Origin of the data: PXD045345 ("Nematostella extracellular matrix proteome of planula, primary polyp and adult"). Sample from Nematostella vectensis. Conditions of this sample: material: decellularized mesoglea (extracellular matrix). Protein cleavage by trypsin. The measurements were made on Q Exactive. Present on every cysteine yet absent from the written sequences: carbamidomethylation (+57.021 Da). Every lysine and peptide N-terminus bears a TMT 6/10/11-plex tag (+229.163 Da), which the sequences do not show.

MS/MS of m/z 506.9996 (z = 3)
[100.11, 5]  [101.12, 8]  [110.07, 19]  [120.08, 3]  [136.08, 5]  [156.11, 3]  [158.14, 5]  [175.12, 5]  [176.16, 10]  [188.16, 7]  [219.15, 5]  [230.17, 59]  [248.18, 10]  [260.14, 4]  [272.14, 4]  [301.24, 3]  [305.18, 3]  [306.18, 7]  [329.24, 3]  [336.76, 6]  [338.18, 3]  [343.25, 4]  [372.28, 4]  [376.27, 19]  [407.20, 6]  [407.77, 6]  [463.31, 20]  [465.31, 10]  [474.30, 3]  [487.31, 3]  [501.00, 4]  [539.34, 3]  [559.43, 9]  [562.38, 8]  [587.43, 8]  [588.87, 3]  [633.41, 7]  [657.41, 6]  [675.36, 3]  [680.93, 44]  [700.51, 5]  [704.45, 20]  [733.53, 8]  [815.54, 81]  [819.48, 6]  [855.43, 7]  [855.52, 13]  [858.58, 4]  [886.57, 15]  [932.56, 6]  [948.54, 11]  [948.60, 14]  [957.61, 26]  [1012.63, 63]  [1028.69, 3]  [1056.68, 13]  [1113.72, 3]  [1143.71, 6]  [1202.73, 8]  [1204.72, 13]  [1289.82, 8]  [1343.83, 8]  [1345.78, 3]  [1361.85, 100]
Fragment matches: b3 815.54, tag ion 230.17, b5 957.61, y5 704.45, y2 463.31, y1 376.27, b4 886.57, b6 1056.68, a1 559.43, y3 562.38, b1 587.43, y4 633.41, y6 819.48, y7 932.56, b7 1143.71, b2 700.51, a4 858.58, precursor-18(3+) 501.00, a6 1028.69
Candidate peptides:
#1 KLDAAVSK	0.99
Modified residues: only the fixed ones
Theoretical neutral mass: 1517.9750 Da
Backbone bonds with an ion: 7 of 7
From protein: Vesicle tethering protein Uso1/P115-like head domain-containing protein (NEMVEDRAFT_v1g181511, A7RSQ0)
Protein's organism: Nematostella vectensis
Observed mass: 1517.977 Da